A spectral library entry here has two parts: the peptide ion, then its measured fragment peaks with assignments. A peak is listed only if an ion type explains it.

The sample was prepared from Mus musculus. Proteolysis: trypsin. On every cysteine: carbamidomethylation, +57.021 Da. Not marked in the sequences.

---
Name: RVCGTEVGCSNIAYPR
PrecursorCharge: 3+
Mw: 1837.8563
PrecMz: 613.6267
m_z: [703.318,506.272,435.235,272.172,820.431,802.387,859.408,1037.481,619.357,733.398,133.043,175.119,1220.512,255.145,675.323,574.275,1020.448,556.264,120.081,980.460,1019.443,774.395,667.301,218.060,343.157,102.055,202.082,136.076,430.209,831.412,416.205,991.445,207.113,278.637,963.439,401.700,1106.480,473.229,256.177,716.373,1192.526,1088.464,315.166,418.208,1078.483,332.162,1136.560,784.382,841.397,190.064,235.108]
intensity: [1000,916,370,369,355,323,321,271,230,216,206,186,158,157,141,125,117,108,108,101,94,82,74,74,73,70,69,64,58,57,55,54,46,42,40,40,39,36,36,36,35,33,31,30,27,27,27,27,26,25,25]
ion: ["b6+","y4+","y3+","y2+","y7+","b7+","b8+","y9+","y5+","y6+","imm C(cam)","y1+","b11+","y2-NH3+","a6+","b5+","y9-NH3+","b5-H2O+","b2-NH3++","y8+","b9+","a7+","b12++","internal-CG","b6-H2O++","imm E","internal-SN","imm Y","b8++","a8+","b3+","a9+","internal-AY-CO","b5-H2O++","y8-NH3+","b7++","b10+","b4+","b2+","y6-NH3+","a11+","b10-H2O+","internal-SNI","y3-NH3+","a10+","internal-AYP","y10+","b7-H2O+","b8-H2O+","internal-CG-CO","internal-AY"]
Estimated confidence: confident, 99%